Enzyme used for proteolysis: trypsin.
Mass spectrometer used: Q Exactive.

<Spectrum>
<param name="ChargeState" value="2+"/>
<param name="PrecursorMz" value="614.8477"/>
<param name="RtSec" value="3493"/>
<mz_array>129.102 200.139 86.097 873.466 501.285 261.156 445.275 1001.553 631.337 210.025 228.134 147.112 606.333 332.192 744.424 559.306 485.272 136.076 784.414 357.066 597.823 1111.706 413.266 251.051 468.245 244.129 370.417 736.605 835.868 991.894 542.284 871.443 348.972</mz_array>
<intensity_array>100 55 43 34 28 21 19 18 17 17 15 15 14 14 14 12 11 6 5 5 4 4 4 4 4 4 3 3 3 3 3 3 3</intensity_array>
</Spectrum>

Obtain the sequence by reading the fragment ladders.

The precursor is at m/z 614.8477, its charge is 2+, and its neutral mass is 1227.681 Da.

y series (read from the C-terminus; start 19.018, water plus a proton):
y1 147.112: +128.094 = K
y2 261.156: +114.044 = N
y3 332.192: +71.036 = A
y4 445.275: +113.083 = L/I
y ion 631.337: +186.062 = perhaps W, or A + D, or E + G (order unknown)
y ion 744.424: +113.087 = L/I
y ion 873.466: +129.042 = E
y ion 1001.553: +128.087 = K
The gap from the last y ion to the whole peptide (MH+) is 227.14, which corresponds to perhaps A + R, or L/I + N, or Q + V (order unknown)

b ions read from the N-terminal end; the starting point is a proton (1.007):
b2 228.134: +227.127 = perhaps A + R, or L/I + N, or Q + V (order unknown)
b4 485.272: +257.138 = perhaps E + K, or R + T (order unknown)
b ion 784.414: +299.142 = a stretch that the mass alone does not identify

Partial sequence: [227.127 Da]KEL[186.062 Da]LANK. Mass does not tell L from I, so L stands for either.

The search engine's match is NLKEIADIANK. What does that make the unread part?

Gap 227.127 -> NL (227.127)
Gap 186.062 -> AD (186.064)
Its calculated mass is 1227.682 Da, and the precursor gives 1227.681.

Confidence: secure
Ion assignments:
* 147.112 = y1
* 261.156 = y2
* 332.192 = y3
* 445.275 = y4
* 631.337 = y6
* 744.424 = y7
* 873.466 = y8
* 1001.553 = y9
* 501.285 = y9++
* 228.134 = b2
* 485.272 = b4
* 784.414 = b7
* 129.102 = y1-H2O
* 244.129 = y2-NH3
* 542.284 = y5-H2O
* 468.245 = b4-NH3
* 200.139 = a2
* 606.333 = parent-NH3++
* 86.097 = imm(L/I)